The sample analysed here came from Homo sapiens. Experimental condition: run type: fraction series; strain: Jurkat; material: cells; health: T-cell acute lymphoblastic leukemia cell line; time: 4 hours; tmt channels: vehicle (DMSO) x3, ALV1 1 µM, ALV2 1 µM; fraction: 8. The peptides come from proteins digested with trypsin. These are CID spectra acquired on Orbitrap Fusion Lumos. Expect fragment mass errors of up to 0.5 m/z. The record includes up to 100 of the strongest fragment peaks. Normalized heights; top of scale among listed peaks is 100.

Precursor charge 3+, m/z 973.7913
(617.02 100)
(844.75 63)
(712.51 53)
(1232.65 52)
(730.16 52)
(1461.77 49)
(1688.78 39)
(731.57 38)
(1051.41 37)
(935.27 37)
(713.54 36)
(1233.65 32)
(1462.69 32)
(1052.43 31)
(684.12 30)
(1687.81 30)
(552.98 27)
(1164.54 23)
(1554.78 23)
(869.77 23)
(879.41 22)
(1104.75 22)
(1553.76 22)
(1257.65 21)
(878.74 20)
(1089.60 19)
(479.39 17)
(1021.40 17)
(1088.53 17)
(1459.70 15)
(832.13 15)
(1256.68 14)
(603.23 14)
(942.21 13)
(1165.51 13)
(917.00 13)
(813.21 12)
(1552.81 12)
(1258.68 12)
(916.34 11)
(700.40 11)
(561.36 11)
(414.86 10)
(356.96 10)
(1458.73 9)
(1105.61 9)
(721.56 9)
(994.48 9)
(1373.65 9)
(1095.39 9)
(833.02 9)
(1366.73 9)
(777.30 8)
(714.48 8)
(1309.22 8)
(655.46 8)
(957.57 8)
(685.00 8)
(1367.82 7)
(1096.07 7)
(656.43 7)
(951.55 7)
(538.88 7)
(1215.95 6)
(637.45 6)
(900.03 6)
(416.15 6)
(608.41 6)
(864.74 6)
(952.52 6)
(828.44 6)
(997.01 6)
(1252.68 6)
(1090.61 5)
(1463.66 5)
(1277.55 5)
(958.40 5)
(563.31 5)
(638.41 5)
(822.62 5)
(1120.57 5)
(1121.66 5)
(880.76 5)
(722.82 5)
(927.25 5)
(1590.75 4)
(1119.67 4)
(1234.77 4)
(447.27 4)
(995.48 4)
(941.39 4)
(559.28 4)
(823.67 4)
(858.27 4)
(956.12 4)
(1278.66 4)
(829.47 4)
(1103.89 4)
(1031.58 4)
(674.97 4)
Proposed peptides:
1. [TMT6plex]-GEFHQEFQPEPSLLGDSTNSGEER 0.99
Modifications: a TMT 6/10/11-plex tag on the N-terminus
Calculated monoisotopic mass: 2918.3521 Da
Bonds covered: 14 of 23
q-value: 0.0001
From protein: Leucine-rich repeat and calponin homology domain-containing protein 1 (LRCH1, Q9Y2L9)
Taxon: Homo sapiens
Fragment ions: 879.41 = y8, 994.48 = y9, 1051.41 = y10, 1164.54 = y11, 1277.55 = y12, 1461.77 = y14, 731.57 = y14++, 1590.75 = y15, 1687.81 = y16, 844.75 = y16++, 1252.68 = y22++, 563.31 = b3, 700.40 = b4, 828.44 = b5, 414.86 = b5++, 957.57 = b6, 479.39 = b6++, 552.98 = b7++, 1232.65 = b8, 617.02 = b8++, 1458.73 = b10, 730.16 = b10++, 935.27 = b14++, 1021.40 = b16++, 559.28 = y5-H2O, 878.74 = b13++ or y23+++, 958.40 = b6 isotope, 995.48 = y9 isotope, 1052.43 = y10 isotope, 1165.51 = y11 isotope, 1233.65 = b8 isotope, 1278.66 = y12 isotope, 1462.69 = y14 isotope, 1688.78 = y16 isotope